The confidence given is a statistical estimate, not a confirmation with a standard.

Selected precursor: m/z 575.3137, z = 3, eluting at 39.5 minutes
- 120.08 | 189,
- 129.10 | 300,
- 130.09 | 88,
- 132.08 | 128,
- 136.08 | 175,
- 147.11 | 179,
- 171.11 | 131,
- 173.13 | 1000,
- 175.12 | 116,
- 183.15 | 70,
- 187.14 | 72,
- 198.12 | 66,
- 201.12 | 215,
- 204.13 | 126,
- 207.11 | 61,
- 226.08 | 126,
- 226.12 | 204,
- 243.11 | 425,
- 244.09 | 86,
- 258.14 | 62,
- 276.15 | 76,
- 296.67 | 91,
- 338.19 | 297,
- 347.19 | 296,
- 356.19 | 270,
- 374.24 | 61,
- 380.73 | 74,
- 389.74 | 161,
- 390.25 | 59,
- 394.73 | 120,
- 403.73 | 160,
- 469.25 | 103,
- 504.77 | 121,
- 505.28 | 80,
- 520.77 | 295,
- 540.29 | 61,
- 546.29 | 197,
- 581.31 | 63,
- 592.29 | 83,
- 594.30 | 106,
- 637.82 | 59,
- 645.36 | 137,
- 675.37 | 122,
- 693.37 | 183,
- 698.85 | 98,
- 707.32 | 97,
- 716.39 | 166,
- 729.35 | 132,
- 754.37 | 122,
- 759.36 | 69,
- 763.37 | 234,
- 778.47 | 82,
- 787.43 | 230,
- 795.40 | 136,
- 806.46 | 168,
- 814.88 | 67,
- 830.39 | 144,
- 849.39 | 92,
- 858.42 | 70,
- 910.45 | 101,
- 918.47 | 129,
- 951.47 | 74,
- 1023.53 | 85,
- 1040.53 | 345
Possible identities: {"VRAHGATIMAAVGDAVGK": "very high, 99%"}
Modified residues: none
Monoisotopic mass: 1722.9199 Da
Precursor mass error: -0.4 ppm
Share of listed intensity explained: 38%
Bond coverage: 10 of 17
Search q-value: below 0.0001
From protein: Globin domain-containing protein (LOC127357144, A0A8P4KR17)
Protein's organism: Dicentrarchus labrax
Observed mass: 1722.919 Da
Stretches of unproven order: V1-A6, G13-D14, A15-V16
Fragment matches: 120.08 b2-17^2 | 129.10 y1-18 | 130.09 y1-17 | 147.11 y1 | 204.13 y2 | 296.67 b6^2 | 338.19 b7-18^2 | 347.19 b7^2 | 374.24 y4 | 394.73 b8-18^2 | 403.73 b8^2 | 469.25 b9^2 | 504.77 b10^2 | 540.29 b11^2 | 546.29 y6 | 581.31 b12-17^2 | 645.36 y7 | 675.37 b7-18 | 693.37 b7 | 716.39 y8 | 778.47 a8 | 787.43 y9 | 806.46 b8 | 918.47 y10

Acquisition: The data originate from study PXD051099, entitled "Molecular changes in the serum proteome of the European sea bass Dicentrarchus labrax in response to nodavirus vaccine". This one is from Dicentrarchus labrax. Experimental condition: material: blood serum. Proteins were subjected to digestion with trypsin. Source instrument: Orbitrap Exploris 480.